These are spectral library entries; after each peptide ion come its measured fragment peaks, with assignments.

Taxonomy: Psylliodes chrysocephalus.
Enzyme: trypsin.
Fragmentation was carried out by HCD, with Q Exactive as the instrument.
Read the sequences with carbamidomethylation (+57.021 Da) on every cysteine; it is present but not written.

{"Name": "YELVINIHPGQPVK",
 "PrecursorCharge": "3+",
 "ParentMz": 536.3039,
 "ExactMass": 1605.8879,
 "m_z": [119.049, 120.081, 129.102, 130.086, 136.076, 147.044, 147.113, 159.091, 169.134, 170.060, 175.119, 185.165, 187.108, 197.129, 200.139, 202.086, 203.104, 213.160, 215.103, 215.139, 228.134, 243.134, 251.102, 251.150, 258.121, 265.118, 279.098, 283.141, 293.113, 308.172, 327.203, 336.117, 338.179, 342.200, 343.234, 351.207, 381.716, 406.197, 407.751, 440.287, 451.265, 478.276, 479.269, 495.280, 527.797, 528.309, 551.823, 564.351, 577.345, 601.358, 625.370, 657.901, 690.430, 701.410, 744.415, 760.406, 762.425, 795.425, 859.475, 875.509, 885.526, 972.557, 989.554, 1102.638],
 "relInt": [4, 9, 5, 4, 100, 3, 11, 7, 3, 3, 4, 22, 10, 3, 4, 9, 4, 18, 4, 6, 10, 10, 27, 3, 4, 62, 4, 5, 45, 3, 7, 4, 6, 4, 13, 4, 6, 7, 3, 7, 4, 4, 3, 7, 6, 7, 23, 5, 3, 12, 45, 10, 4, 5, 4, 4, 16, 17, 3, 6, 3, 5, 11, 9],
 "label": ["", "", "y1-H2O", "y1-NH3", "immonium Y", "", "y1", "", "int PV-CO", "", "", "int LV-CO", "", "int PV", "int IN-CO", "", "", "int LV", "", "int EL-CO", "int IN", "int EL", "", "int IH", "", "a2", "", "int PGQ", "b2", "", "int VIN", "", "", "int ELV", "y3", "", "y7(2+)", "b3", "", "int LVIN", "", "int INIH", "", "y9(2+)", "", "y5", "y10(2+)", "", "", "y11(2+)", "y6", "y12(2+)", "", "", "", "", "y7", "", "", "y8", "", "", "y9", "y10"]}
Estimated probability: 99%

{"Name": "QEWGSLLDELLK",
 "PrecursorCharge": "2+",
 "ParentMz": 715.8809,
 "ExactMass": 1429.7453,
 "m_z": [101.071, 120.081, 129.102, 130.086, 136.076, 147.113, 159.092, 173.128, 185.165, 187.087, 195.077, 212.103, 213.087, 213.160, 227.175, 228.134, 230.113, 233.165, 240.098, 241.081, 244.091, 258.109, 260.197, 261.160, 263.103, 341.219, 343.161, 358.165, 373.280, 374.135, 374.244, 376.187, 391.161, 427.160, 456.245, 459.223, 475.255, 476.249, 484.183, 486.234, 487.219, 489.271, 490.229, 502.322, 504.245, 553.204, 558.292, 575.319, 578.818, 588.338, 599.319, 600.301, 603.314, 617.341, 671.377, 688.403, 698.375, 706.875, 730.435, 843.519, 930.552, 987.572, 1040.468, 1173.651],
 "relInt": [15, 21, 13, 12, 9, 22, 69, 13, 21, 10, 10, 14, 11, 20, 16, 17, 32, 12, 30, 14, 37, 38, 18, 49, 44, 13, 32, 9, 10, 10, 39, 100, 47, 14, 32, 20, 13, 8, 14, 16, 40, 42, 10, 15, 41, 11, 21, 24, 8, 11, 9, 9, 19, 36, 9, 9, 10, 61, 28, 19, 18, 47, 8, 36],
 "label": ["a1", "", "y1-H2O", "y1-NH3", "", "y1", "immonium W", "", "", "", "", "", "", "", "", "", "a2", "", "b2-H2O", "b2-NH3", "", "b2", "y2", "", "", "", "", "", "y3", "", "", "", "", "b3-NH3", "", "", "", "", "b4-NH3", "", "", "", "", "y4", "", "", "", "", "y10-NH3(2+)", "", "", "", "", "", "", "", "", "parent-H2O(2+)", "y6", "y7", "y8", "y9", "b9-H2O", "y10"]}
Estimated probability: 99%

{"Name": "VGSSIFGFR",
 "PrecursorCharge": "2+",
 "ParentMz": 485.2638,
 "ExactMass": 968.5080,
 "m_z": [70.066, 72.081, 84.045, 86.097, 101.071, 110.071, 120.081, 129.102, 130.066, 132.080, 133.043, 136.076, 143.118, 147.112, 157.097, 159.091, 170.060, 171.076, 171.113, 173.128, 175.071, 175.087, 175.118, 177.102, 185.165, 187.087, 199.108, 199.180, 201.122, 213.159, 214.082, 219.079, 226.117, 244.130, 270.142, 284.675, 295.140, 299.171, 306.160, 307.665, 313.150, 322.185, 327.166, 331.160, 334.154, 379.209, 394.689, 398.239, 421.253, 426.720, 476.254, 508.287, 526.277, 619.319, 636.347, 639.361, 652.325, 726.392, 799.400, 813.424, 822.418, 852.431, 856.416, 870.447],
 "relInt": [6, 100, 2, 58, 6, 2, 59, 15, 2, 6, 7, 6, 10, 5, 39, 11, 6, 2, 8, 2, 3, 36, 16, 2, 5, 8, 4, 2, 5, 2, 4, 4, 5, 9, 7, 2, 5, 2, 21, 9, 9, 3, 2, 2, 8, 22, 5, 5, 2, 7, 5, 18, 53, 6, 33, 17, 7, 16, 5, 17, 5, 4, 7, 36],
 "label": ["", "immonium V", "", "immonium L/I", "", "", "immonium F", "a2", "", "", "", "", "", "", "b2", "", "", "", "", "int SI-CO", "int SS", "", "y1", "", "", "", "", "", "int SI", "", "", "", "b3-H2O", "b3", "", "", "", "", "", "", "b4-H2O", "y2", "", "b4", "", "y3", "", "", "", "y8-H2O(2+)", "parent-H2O(2+)", "", "y4", "", "", "y5", "", "y6", "", "y7", "", "y8-H2O", "", "y8"]}
Estimated probability: 99%

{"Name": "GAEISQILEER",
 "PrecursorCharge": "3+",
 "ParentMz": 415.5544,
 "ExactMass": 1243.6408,
 "m_z": [86.097, 101.071, 102.055, 116.071, 120.081, 127.086, 129.066, 129.102, 130.087, 136.076, 141.102, 143.118, 147.113, 157.134, 158.092, 169.097, 171.113, 175.119, 183.149, 185.128, 197.129, 199.181, 201.123, 211.144, 215.139, 216.098, 227.175, 229.135, 233.165, 243.134, 245.128, 247.143, 248.161, 258.108, 268.166, 285.133, 300.171, 304.161, 316.165, 318.182, 323.189, 327.170, 356.217, 359.118, 361.245, 371.193, 372.190, 379.732, 387.240, 398.217, 417.245, 433.204, 455.184, 474.326, 498.304, 528.273, 546.288, 571.336, 603.371, 645.373, 659.372, 676.439, 716.458, 874.460],
 "relInt": [100, 23, 13, 5, 30, 4, 18, 13, 7, 7, 5, 6, 13, 26, 4, 18, 6, 26, 15, 8, 10, 33, 4, 10, 14, 7, 13, 10, 9, 10, 8, 4, 12, 13, 21, 8, 42, 26, 19, 7, 7, 4, 5, 5, 9, 6, 4, 5, 9, 8, 12, 30, 4, 4, 6, 5, 47, 4, 20, 14, 13, 5, 12, 8],
 "label": ["immonium L/I", "a2", "immonium E", "", "", "", "b2", "", "", "", "", "", "", "", "y1-NH3", "", "", "y1", "", "", "", "", "", "", "", "", "", "", "", "", "", "", "", "b3", "", "", "", "y2", "", "", "", "", "int ILE", "", "", "b4", "", "", "", "", "", "y3", "", "", "", "y4-H2O", "y4", "", "", "", "y5", "", "", "y7"]}
Estimated probability: 99%